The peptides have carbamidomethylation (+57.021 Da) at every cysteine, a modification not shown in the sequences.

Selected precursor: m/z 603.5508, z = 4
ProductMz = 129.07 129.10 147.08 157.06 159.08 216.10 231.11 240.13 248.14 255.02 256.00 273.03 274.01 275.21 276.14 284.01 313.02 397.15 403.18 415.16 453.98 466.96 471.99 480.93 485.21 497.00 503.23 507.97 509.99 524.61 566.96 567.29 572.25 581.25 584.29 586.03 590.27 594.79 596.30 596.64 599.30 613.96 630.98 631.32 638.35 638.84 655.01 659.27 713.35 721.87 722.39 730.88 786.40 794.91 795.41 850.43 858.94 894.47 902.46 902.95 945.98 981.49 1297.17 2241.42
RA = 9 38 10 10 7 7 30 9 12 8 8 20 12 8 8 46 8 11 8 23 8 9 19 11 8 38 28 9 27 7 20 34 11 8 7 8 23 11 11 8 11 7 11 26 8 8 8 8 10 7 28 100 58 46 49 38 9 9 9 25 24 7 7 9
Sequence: QFSSASSQQGQEEKEEDLKKK
ID confidence: 0.90
Chemical formula: C100H163N29O40; Share of listed intensity explained: 45%; Backbone bonds with an ion: 9 of 20; Organism: Homo sapiens
Fragment annotation: 129.10 y1-H2O; 248.14 a2; 275.21 y2; 276.14 b2; 503.23 b5-H2O; 590.27 b6-H2O; 599.30 precursor-NH3++++; 630.98 y16+++; 638.35 y10++; 638.84 y10++ isotope; 721.87 y12-H2O++; 730.88 y12++; 786.40 y13-NH3++; 794.91 y13++; 795.41 y13++ isotope; 850.43 y14-NH3++; 858.94 y14++; 902.46 y15++; 945.98 y16++; 981.49 y17++

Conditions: Organism of origin: Homo sapiens. Proteins were subjected to digestion with trypsin. How were the ions fragmented? By HCD.